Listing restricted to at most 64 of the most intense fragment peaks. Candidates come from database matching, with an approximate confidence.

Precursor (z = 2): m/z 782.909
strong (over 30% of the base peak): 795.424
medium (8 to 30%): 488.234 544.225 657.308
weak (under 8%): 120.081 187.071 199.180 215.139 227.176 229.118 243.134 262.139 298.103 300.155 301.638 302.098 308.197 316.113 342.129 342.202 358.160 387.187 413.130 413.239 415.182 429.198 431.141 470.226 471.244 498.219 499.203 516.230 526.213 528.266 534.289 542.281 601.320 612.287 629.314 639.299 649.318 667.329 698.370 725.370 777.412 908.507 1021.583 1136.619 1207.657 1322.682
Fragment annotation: 187.071 (internal DA), 199.180 (internal LI-CO), 215.139 (a_2), 227.176 (internal LI), 229.118 (internal DL), 243.134 (b_2), 262.139 (y_2), 298.103 (internal EDA-H2O), 300.155 (internal ADL), 302.098 (internal DAD), 308.197 (internal IPP), 316.113 (internal EDA), 342.129 (internal PED), 342.202 (internal DLI), 358.160 (b_3), 413.239 (internal ADLI), 415.182 (internal DADL), 429.198 (b_4), 431.141 (internal EDAD), 470.226 (y_4-H2O), 488.234 (y_4), 516.230 (a_5), 526.213 (b_5-H2O), 534.289 (internal PPLPE), 544.225 (b_5), 601.320 (y_5), 629.314 (a_6), 639.299 (b_6-H2O), 649.318 (internal PPLPED), 657.308 (b_6), 698.370 (y_6), 777.412 (y_7-H2O), 795.424 (y_7), 908.507 (y_8), 1021.583 (y_9), 1136.619 (y_10), 1207.657 (y_11), 1322.682 (y_12)
Ranking:
1. IEDADLIPPLPEDK (prob. 0.99)
Explained intensity: 89% | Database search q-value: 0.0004 | Precursor neutral mass: 1563.803 Da | Order taken from the database: I1-E2, P11-E12, D13-K14

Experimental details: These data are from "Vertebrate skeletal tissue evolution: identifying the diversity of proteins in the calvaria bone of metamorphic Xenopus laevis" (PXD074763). Taxonomy: Xenopus laevis. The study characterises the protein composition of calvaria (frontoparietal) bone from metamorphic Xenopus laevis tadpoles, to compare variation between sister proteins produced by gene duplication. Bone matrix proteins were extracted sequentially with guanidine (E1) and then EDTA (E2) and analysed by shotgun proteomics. Peptides were generated by digestion with trypsin. Measured on Q Exactive HF-X. Multiply charged fragments may be listed at their singly charged m/z, since the data were charge-deconvoluted.